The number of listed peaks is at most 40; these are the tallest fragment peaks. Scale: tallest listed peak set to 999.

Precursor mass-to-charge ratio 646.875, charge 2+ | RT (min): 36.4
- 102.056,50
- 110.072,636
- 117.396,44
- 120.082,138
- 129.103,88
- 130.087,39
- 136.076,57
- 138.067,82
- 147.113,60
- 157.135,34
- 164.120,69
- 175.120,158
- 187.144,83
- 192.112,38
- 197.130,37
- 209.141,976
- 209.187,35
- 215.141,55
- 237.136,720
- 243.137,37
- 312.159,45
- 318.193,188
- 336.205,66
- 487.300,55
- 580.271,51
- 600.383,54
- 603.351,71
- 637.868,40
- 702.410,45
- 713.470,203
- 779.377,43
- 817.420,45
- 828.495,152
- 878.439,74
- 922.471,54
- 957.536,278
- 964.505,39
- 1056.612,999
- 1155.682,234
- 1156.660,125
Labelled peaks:
1056.612 y9+
209.141 a2+
237.136 b2+
110.072 immonium H
957.536 y8+
1155.682 y10+
713.470 y6+
318.193 b3-H2O+
175.120 y1+
828.495 y7+
336.205 b3+
487.300 y4+
600.383 y5+
580.271 b5+
102.056 immonium E
637.868 parent-H2O++
What it could be:
1. HVVEDLIAQIR	99%
Mods: none | Molecular formula: C57H97N17O17 | Calculated monoisotopic mass: 1291.7248 Da | Backbone bonds with an ion: 8 of 10 | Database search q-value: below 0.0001 | From protein: Neprilysin (MME, P08473) | Residues: 438-448 | Precursor neutral mass: 1291.735 Da | Order not fixed by the main ion series: A8-I10

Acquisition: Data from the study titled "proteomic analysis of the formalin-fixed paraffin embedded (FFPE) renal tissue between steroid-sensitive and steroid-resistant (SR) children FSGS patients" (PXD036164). Species of origin: Homo sapiens. Sample conditions: material: kidney biopsy, formalin-fixed paraffin-embedded; clinical group: focal segmental glomerulosclerosis (children). The proteins underwent trypsin digestion. For these measurements the instrument was Q Exactive HF and fragmentation was done by HCD.